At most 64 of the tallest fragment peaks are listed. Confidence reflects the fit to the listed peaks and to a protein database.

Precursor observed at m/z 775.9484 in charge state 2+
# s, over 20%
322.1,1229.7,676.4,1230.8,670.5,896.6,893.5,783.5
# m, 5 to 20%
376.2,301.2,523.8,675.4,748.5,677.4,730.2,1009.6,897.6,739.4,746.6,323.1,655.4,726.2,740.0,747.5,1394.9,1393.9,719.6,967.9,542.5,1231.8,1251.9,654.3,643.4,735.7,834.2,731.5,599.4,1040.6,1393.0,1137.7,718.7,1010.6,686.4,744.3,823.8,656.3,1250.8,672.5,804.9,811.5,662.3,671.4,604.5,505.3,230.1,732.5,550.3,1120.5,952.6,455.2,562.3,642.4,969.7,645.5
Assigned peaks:
301.2 → b1
322.1 → y2
505.3 → y9++
542.5 → b3
599.4 → b4
642.4 → a5
655.4 → y5
670.5 → b5
671.4 → b5 isotope
783.5 → b6
896.6 → b7
897.6 → b7 isotope
952.6 → y8
1009.6 → y9
1010.6 → y9 isotope
1137.7 → y10
1229.7 → b10
1230.8 → b10 isotope
1250.8 → y11
Possible peptides:
- [TMT6plex]-ALQGALLAFDFR (high)
PTMs: a TMT 6/10/11-plex tag on the N-terminus
Theoretical neutral mass: 1549.8820 Da
Error: +0.2 ppm
Explained intensity: 43%
Backbone bonds with an ion: 8 of 11
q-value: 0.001
Precursor neutral mass: 1549.882 Da
Order not shown by the fragments: A8-D10, F11-R12

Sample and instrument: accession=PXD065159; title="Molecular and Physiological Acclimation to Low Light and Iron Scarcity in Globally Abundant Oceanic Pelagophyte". The sample material stems from Pelagomonas calceolata. The study examines how the marine pelagophyte Pelagomonas calceolata acclimates to combined iron and light limitation. Cultures grown at high or low light and iron replete, deplete, or iron-resupplied were sampled at day and night for TMT-labelled proteomics, pooled into five TMT 10-plex sets with internal reference channels and fractionated by high-pH chromatography. Recorded for this sample: strain: CCMP1756; material: cells; medium: Aquil synthetic seawater; mixed conditions: iron replete, deplete and resupply at high and low light, day and night, plus pooled reference; fraction: 10. Digestion was done with trypsin. MS instrument: LTQ Orbitrap Velos | fragmentation: CID. The fragment scans are low resolution (about ±0.5 m/z).